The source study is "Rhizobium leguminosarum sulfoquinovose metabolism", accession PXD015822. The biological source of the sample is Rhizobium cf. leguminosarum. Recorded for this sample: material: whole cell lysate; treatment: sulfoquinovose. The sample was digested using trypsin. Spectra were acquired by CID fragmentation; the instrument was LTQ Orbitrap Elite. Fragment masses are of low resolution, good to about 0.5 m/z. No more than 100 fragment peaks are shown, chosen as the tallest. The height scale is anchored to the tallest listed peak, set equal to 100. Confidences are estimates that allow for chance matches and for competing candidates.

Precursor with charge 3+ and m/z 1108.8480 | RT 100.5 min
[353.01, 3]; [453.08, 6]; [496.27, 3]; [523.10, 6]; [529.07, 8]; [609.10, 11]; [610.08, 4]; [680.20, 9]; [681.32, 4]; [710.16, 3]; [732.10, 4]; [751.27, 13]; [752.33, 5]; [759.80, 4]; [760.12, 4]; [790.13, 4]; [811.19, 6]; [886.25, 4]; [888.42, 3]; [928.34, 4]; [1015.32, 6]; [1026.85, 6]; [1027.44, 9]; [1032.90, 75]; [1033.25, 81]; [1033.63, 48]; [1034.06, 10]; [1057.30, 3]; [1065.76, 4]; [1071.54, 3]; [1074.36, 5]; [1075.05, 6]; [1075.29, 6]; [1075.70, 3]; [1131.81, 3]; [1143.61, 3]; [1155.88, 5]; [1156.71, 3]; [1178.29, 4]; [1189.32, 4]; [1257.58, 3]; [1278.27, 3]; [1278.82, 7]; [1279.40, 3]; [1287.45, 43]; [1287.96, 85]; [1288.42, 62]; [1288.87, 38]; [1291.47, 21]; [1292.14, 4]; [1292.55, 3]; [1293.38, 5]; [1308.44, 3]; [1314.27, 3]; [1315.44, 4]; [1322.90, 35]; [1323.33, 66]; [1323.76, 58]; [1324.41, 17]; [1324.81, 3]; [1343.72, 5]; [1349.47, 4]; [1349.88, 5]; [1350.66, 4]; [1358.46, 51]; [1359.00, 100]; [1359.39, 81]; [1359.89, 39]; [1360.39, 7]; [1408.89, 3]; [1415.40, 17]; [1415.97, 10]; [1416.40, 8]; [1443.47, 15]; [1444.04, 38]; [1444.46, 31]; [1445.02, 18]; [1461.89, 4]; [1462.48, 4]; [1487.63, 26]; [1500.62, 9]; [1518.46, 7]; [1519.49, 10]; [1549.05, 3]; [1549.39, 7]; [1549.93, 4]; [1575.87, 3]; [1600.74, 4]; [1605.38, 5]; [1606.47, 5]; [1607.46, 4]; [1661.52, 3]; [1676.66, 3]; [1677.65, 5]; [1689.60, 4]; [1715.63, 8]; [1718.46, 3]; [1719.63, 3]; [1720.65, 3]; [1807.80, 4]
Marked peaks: 453.08 is y3 +YDR; 1015.32 is y9; 1287.96 is y22²⁺; 1323.33 is y23²⁺ +A; 1359.00 is y24²⁺ +A; 1415.40 is y25²⁺ +I; 1444.04 is y26²⁺ +G; 1033.25 is y28³⁺ +PL; 496.27 is b5; 609.10 is b6 +I; 680.20 is b7 +A; 751.27 is b8 +A; 1257.58 is b23²⁺; 1343.72 is b25²⁺ +TA; 1575.87 is b29²⁺; 1500.62 is y13-H2O or y27²⁺; 610.08 is b6 isotope; 681.32 is b7 isotope; 752.33 is b8 isotope
Likeliest peptide: LDPLGIAAPVDDYHELSPENYGFTAADYDR
Match confidence: secure, 99%
Mods: none
Matched intensity: 33%
Cleavages seen: 11 of 29
Observed mass: 3323.522 Da